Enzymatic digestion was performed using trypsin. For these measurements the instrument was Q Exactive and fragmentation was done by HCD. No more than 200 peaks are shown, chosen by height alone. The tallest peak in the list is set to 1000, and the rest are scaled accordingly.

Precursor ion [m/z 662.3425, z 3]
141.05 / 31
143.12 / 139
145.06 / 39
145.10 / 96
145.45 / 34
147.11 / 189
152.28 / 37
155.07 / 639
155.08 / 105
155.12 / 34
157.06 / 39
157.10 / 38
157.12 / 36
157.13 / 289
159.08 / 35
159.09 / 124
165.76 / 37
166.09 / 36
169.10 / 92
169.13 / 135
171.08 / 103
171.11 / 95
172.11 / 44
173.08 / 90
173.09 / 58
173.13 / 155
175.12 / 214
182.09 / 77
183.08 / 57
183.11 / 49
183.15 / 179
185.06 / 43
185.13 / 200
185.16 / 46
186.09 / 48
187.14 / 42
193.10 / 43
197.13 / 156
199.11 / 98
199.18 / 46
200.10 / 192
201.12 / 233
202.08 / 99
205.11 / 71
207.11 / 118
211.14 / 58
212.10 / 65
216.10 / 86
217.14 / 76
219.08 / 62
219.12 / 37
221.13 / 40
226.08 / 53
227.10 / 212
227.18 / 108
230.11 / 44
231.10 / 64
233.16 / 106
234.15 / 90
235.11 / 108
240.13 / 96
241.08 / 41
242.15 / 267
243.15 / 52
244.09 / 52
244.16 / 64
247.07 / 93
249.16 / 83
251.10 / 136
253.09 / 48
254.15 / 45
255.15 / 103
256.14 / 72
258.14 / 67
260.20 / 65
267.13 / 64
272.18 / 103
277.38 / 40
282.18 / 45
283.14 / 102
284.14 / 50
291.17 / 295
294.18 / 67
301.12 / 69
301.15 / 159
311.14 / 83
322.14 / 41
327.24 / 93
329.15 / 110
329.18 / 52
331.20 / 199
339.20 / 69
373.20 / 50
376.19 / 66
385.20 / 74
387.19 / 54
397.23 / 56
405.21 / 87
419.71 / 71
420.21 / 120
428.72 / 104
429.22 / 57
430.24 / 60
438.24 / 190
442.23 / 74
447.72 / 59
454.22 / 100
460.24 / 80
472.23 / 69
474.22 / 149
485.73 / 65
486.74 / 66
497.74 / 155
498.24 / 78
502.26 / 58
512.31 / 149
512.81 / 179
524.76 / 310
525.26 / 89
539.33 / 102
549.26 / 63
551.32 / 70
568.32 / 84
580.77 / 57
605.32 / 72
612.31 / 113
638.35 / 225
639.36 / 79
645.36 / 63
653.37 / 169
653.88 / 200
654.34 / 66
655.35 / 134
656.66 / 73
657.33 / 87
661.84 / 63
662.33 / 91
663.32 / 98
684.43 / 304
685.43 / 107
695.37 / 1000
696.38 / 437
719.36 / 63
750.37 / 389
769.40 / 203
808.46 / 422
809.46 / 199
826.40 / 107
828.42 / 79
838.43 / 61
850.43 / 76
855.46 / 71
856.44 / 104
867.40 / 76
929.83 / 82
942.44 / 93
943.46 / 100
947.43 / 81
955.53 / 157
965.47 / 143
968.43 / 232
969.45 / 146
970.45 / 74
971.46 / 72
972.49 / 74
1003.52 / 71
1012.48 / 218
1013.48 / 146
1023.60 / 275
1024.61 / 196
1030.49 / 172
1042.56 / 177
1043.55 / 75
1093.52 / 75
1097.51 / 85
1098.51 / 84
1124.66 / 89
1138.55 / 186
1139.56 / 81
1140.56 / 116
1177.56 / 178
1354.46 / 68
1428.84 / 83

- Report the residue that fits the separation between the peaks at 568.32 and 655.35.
  Observed difference: 87.03. Matching residue: serine (S). Residue mass: 87.03.

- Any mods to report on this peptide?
  No, none to report.

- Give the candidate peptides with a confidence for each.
  SQRPVSNSSSFLGSLFGSK
Est. probability: 0.99

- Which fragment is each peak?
    147.11 y1
  216.10 b2
  234.15 y2
  240.13 internal-LGS-H2O
  258.14 internal-LGS
  283.14 internal-VSN-H2O
  291.17 y3
  301.15 internal-VSN
  376.19 b7-H2O++
  385.20 b7++
  405.21 internal-SFLG
  419.71 b8-H2O++
  428.72 b8++
  429.22 b8++ 13C
  438.24 y4
  472.23 b9++
  551.32 y5
  568.32 b5
  580.77 b11-NH3++
  638.35 y6
  639.36 y6 13C
  655.35 b6
  656.66 precursor-NH3+++
  657.33 y13-NH3++
  695.37 y7
  696.38 y7 13C
  750.37 y15-NH3++
  769.40 b7
  808.46 y8
  809.46 y8 13C
  856.44 b8
  943.46 b9
  955.53 y9
  1012.48 b10-H2O
  1013.48 b10-H2O 13C
  1030.49 b10
  1042.56 y10
  1177.56 b11

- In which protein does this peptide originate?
  IQ motif and SEC7 domain-containing protein 2 (Iqsec2, Q5DU25), residues 1184 to 1202.

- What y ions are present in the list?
  y1, y2, y3, y4, y5, y6, y7, y8, y9 and y10.

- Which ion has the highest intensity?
  m/z 695.37 is labelled y7, which refers to the last 7 residues (GSLFGSK), charge 1+.

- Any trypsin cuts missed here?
  Missed cleavages: none.